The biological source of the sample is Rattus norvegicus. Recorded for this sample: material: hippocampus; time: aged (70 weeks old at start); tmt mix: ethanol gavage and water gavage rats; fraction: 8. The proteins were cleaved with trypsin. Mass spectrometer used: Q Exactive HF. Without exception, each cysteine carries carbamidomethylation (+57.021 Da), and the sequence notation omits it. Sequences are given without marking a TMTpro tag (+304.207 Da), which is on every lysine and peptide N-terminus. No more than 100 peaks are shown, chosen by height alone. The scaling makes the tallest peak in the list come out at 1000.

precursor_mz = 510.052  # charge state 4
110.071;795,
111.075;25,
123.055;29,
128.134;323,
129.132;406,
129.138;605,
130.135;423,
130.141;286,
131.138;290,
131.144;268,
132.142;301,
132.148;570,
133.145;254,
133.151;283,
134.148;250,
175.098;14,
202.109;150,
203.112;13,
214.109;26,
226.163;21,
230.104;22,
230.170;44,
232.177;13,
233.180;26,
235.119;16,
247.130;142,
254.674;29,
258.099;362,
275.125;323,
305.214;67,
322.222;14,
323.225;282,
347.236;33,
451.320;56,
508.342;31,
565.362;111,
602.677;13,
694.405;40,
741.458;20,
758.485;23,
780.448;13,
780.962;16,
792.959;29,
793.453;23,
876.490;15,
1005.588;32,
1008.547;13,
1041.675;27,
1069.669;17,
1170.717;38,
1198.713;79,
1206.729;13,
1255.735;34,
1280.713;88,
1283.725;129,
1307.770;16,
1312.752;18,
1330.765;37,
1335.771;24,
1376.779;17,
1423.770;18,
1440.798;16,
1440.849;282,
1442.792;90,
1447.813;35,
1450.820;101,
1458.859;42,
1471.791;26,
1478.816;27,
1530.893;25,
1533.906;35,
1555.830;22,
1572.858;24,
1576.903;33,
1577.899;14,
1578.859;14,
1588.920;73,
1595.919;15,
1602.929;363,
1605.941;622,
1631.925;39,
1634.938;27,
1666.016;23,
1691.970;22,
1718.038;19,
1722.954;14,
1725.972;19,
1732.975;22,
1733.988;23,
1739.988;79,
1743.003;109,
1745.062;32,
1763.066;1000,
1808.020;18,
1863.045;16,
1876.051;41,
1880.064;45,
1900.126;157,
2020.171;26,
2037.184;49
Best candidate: HHPSIRPTLEGGK
Match confidence: 99%
Modifications: only the fixed ones; Monoisotopic mass: 2036.1776 Da; Bonds covered: 7 of 12; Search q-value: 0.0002; Protein match: Electron transfer flavoprotein-ubiquinone oxidoreductase, mitochondrial (Etfdh, Q6UPE1); Location: 344-356; Order not fixed by the main ion series: P3-R6, P7-L9
Interpreted peaks:
ion	m/z
imm(H)	110.071
imm(H) isotope	111.075
reporter	128.134
reporter	129.132
reporter	129.138
reporter	130.135
reporter	130.141
reporter	131.138
reporter	131.144
reporter	132.142
reporter	132.148
reporter	133.145
reporter	133.151
reporter	134.148
y1++	226.163
y2++	254.674
intact tag	305.214
y1+	451.320
y2+	508.342
y3+	565.362
y4+	694.405
y7+	1005.588
y11-H2O+	1440.849
y11+	1458.859
y12+	1595.919
parent+	2037.184